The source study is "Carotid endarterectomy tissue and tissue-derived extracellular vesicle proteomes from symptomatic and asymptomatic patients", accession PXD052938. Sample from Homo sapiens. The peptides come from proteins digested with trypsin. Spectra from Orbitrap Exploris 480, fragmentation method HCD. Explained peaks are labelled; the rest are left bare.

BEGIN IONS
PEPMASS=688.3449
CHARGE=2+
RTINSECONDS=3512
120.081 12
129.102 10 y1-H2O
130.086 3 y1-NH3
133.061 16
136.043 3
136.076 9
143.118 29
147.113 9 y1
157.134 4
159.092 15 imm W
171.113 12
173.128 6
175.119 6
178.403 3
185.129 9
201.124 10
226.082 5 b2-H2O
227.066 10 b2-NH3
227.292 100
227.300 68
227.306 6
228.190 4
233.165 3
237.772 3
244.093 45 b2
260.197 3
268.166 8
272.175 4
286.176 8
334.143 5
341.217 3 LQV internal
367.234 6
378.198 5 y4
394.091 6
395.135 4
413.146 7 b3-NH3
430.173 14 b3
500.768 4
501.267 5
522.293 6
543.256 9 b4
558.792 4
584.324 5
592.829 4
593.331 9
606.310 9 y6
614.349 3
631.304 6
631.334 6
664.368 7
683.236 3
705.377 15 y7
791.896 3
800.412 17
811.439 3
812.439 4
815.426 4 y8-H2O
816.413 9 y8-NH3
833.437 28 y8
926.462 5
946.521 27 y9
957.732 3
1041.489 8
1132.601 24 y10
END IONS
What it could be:
  DQWLQVDLGSSK - 99%
Mods: none | Calculated mass: 1374.6779 Da | Matched intensity: 36% | Backbone bonds with an ion: 7 of 11 | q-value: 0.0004 | Source protein: Lactadherin (MFGE8, Q08431) | Measured neutral mass: 1374.675 Da | Specificity: one end was not made by the enzyme